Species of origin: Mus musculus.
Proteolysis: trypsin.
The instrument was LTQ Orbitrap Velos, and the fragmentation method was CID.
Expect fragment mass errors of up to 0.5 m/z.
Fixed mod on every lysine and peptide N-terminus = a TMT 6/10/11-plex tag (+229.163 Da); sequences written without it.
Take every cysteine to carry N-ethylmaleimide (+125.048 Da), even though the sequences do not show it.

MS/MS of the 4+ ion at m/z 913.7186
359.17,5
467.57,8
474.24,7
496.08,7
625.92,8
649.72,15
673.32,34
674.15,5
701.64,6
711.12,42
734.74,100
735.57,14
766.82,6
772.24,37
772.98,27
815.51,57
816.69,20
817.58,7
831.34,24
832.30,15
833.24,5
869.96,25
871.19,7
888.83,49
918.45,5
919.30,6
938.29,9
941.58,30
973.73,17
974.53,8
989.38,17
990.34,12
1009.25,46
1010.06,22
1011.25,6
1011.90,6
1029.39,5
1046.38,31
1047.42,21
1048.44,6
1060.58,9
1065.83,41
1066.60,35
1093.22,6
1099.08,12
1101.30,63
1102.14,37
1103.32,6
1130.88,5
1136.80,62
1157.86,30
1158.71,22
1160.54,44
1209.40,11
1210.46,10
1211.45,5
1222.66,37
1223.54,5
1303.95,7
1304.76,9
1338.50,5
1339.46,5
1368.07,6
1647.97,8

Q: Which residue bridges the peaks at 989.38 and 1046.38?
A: The step is 57.00; glycine (G) has residue mass 57.02 and matches it.

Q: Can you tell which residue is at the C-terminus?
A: That is arginine (R).

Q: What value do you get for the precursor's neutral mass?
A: Using (m/z − 1.00728) × 4, the mass is 3650.845 Da.

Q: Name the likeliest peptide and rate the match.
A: VLGAHILGPGAGEMVNEAALALEYGASCEDIAR 0.99

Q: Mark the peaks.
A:
  1101.30 b21²⁺
  1009.25 b19²⁺
  1065.83 b20²⁺
  1222.66 b23²⁺
  1046.38 y9
  1157.86 b22²⁺
  831.34 y6
  1047.42 y9 M+1
  989.38 y8
  973.73 b18²⁺
  832.30 y6 M+1
  990.34 y8 M+1
  1209.40 y10
  1210.46 y10 M+1
  1060.58 y19²⁺
  938.29 b17²⁺
  467.57 b7²⁺
  474.24 y4
  496.08 b8²⁺
  1303.95 b24²⁺
  1368.07 b26²⁺
  766.82 b14²⁺
  701.64 b13²⁺
  918.45 y7
  1029.39 y9-NH3
  359.17 y3
  1338.50 y11

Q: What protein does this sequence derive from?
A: Dihydrolipoyl dehydrogenase, mitochondrial (Dld, O08749), residues 450 to 482.

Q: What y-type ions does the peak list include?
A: y3, y4, y6, y7, y8, y9, y10, y11 and y19.